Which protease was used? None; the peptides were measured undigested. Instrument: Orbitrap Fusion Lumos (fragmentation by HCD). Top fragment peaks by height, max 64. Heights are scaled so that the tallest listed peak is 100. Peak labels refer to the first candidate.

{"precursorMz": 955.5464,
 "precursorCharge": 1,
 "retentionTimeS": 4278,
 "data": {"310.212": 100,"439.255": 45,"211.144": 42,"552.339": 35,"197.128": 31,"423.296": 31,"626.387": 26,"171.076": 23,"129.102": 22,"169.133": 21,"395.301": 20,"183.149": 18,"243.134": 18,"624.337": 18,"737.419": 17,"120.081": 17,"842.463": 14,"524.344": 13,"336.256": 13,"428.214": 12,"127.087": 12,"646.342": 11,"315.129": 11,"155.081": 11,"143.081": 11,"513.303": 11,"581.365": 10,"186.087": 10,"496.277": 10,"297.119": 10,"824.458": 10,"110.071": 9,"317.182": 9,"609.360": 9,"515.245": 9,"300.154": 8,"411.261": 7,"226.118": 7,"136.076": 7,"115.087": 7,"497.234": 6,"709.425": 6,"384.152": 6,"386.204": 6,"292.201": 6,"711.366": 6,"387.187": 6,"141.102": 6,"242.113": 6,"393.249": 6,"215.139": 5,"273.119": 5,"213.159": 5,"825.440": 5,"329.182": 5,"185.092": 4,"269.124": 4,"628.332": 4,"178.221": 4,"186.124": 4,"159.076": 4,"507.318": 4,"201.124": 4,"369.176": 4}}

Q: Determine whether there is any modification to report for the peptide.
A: The answer is no.

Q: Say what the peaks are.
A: a2 = 183.149 | y2-H2O = 201.124 | b2 = 211.144 | int GQS = 273.119 | int EGQ-H2O = 297.119 | int LEG = 300.154 | b3 = 310.212 | int EGQ = 315.129 | y3-H2O = 329.182 | y4-H2O = 386.204 | y4-NH3 = 387.187 | a4 = 395.301 | b4 = 423.296 | int LEGQ = 428.214 | int PVLE = 439.255 | int PVLEG = 496.277 | y5-H2O = 515.245 | a5 = 524.344 | b5 = 552.339 | a6 = 581.365 | b6 = 609.360 | int PVLEGQ = 624.337 | y6-H2O = 628.332 | y6 = 646.342 | a7 = 709.425 | b7 = 737.419 | b8 = 824.458 | y8-NH3 = 825.440 | y8 = 842.463

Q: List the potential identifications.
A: LPVLEGQSL
Confidence in the match: 0.99